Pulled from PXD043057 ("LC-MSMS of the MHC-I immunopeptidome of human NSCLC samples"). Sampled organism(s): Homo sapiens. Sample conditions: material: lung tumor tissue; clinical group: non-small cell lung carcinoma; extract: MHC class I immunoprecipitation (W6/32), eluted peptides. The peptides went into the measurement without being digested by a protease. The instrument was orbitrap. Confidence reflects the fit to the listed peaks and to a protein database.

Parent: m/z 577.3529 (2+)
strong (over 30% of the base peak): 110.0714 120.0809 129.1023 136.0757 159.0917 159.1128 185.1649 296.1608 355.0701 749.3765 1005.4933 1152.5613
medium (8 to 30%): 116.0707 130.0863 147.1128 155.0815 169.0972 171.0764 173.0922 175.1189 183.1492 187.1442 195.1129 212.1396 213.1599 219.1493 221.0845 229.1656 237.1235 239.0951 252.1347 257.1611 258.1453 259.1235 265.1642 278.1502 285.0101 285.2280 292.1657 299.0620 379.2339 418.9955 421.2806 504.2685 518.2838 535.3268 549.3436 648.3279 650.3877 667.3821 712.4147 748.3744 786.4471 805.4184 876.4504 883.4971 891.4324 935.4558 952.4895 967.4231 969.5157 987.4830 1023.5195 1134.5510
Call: LVYKYIVQK (0.90)
Backbone bonds with an ion: 4 of 8; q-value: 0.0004; Protein's organism: Homo sapiens; Neutral mass: 1152.691 Da; Order not shown by the fragments: L1-V2, Y3-K4, I6-Q8
Assigned peaks: y(1) at 147.11; y(5) at 650.39; b(2) at 213.16; b(5) at 667.38; y(1)-H2O at 129.10; y(1)-NH3 at 130.09; y(2)-H2O at 257.16; y(2)-NH3 at 258.15; a(2) at 185.16; immonium Y at 136.08